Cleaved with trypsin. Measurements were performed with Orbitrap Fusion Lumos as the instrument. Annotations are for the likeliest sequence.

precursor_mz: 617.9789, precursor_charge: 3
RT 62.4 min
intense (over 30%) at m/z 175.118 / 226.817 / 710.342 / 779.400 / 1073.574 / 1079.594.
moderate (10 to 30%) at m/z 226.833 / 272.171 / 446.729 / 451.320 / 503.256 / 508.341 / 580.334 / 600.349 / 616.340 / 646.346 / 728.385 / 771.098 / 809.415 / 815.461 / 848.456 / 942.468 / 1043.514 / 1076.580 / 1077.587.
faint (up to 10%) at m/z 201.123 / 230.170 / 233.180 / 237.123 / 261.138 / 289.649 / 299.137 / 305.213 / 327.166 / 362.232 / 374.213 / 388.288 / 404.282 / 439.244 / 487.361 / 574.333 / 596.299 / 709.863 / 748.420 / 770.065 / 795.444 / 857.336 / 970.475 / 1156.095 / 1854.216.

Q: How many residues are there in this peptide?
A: 14 residues in total.

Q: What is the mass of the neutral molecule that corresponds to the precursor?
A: Using (m/z − 1.00728) × 3, the mass is 1850.915 Da.

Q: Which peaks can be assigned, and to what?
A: 175.12 y(1)+ +R | 374.21 y(3)+ +QA | 503.26 y(4)+ +E | 616.34 y(5)+ +L | 779.40 y(6)+ +Y | 942.47 y(7)+ +Y | 1043.51 y(8)+ +T | 596.30 b(3)+ +[TMTpro]-M[Oxidation]SG | 710.34 b(5)+ +GG | 809.42 b(6)+ +V | 646.35 b(5)-CH4SO+ | 305.21 cleaved tag

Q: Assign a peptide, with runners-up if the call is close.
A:
- [TMTpro]-M[Oxidation]SGGGVTYYLEQAR [99%]

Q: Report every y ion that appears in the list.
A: y1, y3, y4, y5, y6, y7 and y8.

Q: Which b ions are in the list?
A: b3, b5 and b6.

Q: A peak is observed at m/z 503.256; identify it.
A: m/z: 503.256 | Ion: y(4)+ | Description: the last 4 residues (EQAR), charge 1+